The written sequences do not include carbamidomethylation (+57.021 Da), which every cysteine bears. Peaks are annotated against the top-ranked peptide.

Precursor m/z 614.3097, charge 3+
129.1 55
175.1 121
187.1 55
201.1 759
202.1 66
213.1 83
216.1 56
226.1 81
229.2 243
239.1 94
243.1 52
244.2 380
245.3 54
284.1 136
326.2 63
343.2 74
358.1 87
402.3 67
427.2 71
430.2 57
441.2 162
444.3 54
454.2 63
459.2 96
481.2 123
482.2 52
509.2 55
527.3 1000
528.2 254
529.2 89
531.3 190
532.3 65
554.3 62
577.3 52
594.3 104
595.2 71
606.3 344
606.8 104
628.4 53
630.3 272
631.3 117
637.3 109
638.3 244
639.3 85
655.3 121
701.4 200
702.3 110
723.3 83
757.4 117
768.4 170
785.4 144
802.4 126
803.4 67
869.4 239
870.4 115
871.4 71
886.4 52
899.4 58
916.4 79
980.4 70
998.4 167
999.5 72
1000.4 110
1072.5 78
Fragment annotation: y1 (175.1), b2 (239.1), y3 (402.3), b8-H2O^2+ (454.2), y8^2+ (459.2), b4 (481.2), b4 isotope (482.2), y9^2+ (509.2), y4 (531.3), y4 isotope (532.3), b5-NH3 (577.3), b5 (594.3), b11^2+ (606.3), y5 (630.3), y5 isotope (631.3), y6 (701.4), y6 isotope (702.3), b6 (723.3), b14-H2O^2+ (768.4), y7-NH3 (785.4), y7 (802.4), y7 isotope (803.4), y8-NH3 (899.4), y8 (916.4)
Best hit: THNQIETTNTAVENLR
ID confidence: secure
Molecular formula: C75H125N25O29; Theoretical neutral mass: 1839.9075 Da; Error: -0.1 ppm; Measured neutral mass: 1839.907 Da; Order not shown by the fragments: T1-H2, N3-Q4, N14-L15

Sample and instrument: Derived from Trichodesmium erythraeum IMS101. Sample conditions: strain: IMS101. Digested with trypsin. The instrument in this experiment was Orbitrap Fusion. Fragment tolerance: 0.5 m/z.